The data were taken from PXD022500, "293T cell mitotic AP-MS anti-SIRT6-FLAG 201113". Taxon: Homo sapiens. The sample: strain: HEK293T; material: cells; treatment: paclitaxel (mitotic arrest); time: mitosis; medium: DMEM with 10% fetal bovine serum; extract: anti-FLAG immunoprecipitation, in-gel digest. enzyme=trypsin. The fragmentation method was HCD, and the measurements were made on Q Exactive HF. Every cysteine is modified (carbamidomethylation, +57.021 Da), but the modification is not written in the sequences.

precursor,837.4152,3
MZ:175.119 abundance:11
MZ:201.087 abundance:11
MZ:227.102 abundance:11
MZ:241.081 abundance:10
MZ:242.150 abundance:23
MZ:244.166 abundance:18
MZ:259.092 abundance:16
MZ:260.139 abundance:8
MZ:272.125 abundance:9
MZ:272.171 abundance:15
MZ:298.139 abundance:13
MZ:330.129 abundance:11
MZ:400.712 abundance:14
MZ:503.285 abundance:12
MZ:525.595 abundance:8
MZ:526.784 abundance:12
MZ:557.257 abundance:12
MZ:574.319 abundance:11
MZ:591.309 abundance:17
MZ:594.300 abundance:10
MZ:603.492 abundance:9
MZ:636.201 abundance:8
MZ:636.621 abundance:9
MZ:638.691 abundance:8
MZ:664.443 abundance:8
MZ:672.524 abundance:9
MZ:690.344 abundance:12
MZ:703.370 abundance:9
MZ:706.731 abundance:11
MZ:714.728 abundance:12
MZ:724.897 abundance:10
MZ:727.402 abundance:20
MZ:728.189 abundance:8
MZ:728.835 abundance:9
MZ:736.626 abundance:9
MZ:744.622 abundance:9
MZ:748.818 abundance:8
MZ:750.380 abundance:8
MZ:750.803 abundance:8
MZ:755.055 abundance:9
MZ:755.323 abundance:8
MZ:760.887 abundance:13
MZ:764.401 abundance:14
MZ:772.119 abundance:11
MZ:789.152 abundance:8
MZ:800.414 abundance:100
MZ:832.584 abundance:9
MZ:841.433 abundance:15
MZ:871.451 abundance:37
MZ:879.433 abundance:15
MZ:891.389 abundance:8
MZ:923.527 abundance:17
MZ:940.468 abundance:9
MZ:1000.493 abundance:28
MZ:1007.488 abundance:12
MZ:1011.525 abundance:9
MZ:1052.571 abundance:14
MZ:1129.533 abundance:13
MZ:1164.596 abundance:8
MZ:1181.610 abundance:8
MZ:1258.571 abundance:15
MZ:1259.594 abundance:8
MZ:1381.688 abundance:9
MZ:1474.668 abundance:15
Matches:
1. IQVKEEPVEEAEEEAPEASTAPK (prob. 0.99)
Mods: none | Elemental formula: C107H172N26O43 | Monoisotopic mass: 2509.2072 Da | Mass error: +6.6 ppm | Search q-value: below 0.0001 | Protein match: Zinc finger and BTB domain-containing protein 21 (ZBTB21, Q9ULJ3) | Protein positions: 876-898 | Precursor neutral mass: 2509.224 Da
Fragment matches: {"internal EA": 201.087, "internal EP": 227.102, "internal EE-H2O": 241.081, "b2": 242.150, "y2": 244.166, "internal EE": 259.092, "internal EAP": 298.139, "internal EEA": 330.129, "y8++": 400.712, "y5": 503.285, "b9++": 526.784, "internal PEASTA": 557.257, "y6": 574.319, "b10++": 591.309, "y7": 703.370, "b6": 727.402, "y8": 800.414, "y9": 871.451, "b8": 923.527, "y10": 1000.493, "b9": 1052.571, "y11": 1129.533, "b10-NH3": 1164.596, "b10": 1181.610, "y12": 1258.571, "b12": 1381.688}